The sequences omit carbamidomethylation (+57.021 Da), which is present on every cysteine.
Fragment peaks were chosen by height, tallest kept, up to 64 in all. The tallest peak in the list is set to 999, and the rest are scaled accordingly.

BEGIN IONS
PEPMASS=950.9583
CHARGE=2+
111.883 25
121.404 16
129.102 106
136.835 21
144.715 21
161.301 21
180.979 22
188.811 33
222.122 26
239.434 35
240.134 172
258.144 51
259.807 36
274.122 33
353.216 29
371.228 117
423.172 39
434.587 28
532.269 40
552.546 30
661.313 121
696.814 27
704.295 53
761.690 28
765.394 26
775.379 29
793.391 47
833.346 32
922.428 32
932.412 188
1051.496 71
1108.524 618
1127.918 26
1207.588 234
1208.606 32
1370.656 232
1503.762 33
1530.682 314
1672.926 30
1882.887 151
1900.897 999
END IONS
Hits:
1. EKLCYVGYNIEQEQK 99%
PTMs: only the fixed ones; Theoretical neutral mass: 1899.9037 Da; Precursor error: -0.9 ppm; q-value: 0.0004; Measured neutral mass: 1899.902 Da
Peak assignments:
- 129.102: y1-H2O
- 240.134: b2-H2O
- 258.144: b2
- 274.122: LC internal
- 353.216: b3-H2O
- 371.228: b3
- 423.172: CYV internal
- 532.269: y4
- 661.313: y5
- 765.394: a6
- 775.379: b6-H2O
- 793.391: b6
- 1051.496: y8
- 1108.524: y9
- 1207.588: y10
- 1370.656: y11
- 1530.682: y12
- 1900.897: p

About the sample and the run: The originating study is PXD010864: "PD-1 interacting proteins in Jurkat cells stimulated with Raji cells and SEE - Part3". organism=Homo sapiens. Affinity purification-mass spectrometry of Twin-Strep-tagged PD-1 expressed in Jurkat T cells to define the PD-1 interactome after contact with Raji B cells, with or without PD-L1 and the superantigen SEE. Cells were lysed before or 2 and 5 min after contact, with untagged PD-1 Jurkat cells as specificity controls, in three biological replicates. The runs here are peak lists from data-dependent runs used for spectral library building. Conditions of this sample: strain: Jurkat T cells with Raji B cells; material: cell lysate; extract: Strep-Tactin affinity purification of PD-1 complexes. Peptides were produced with trypsin as the protease. Spectra from Orbitrap Fusion Lumos. Fragment m/z values are singly charged equivalents where a charge could be assigned, and as recorded otherwise.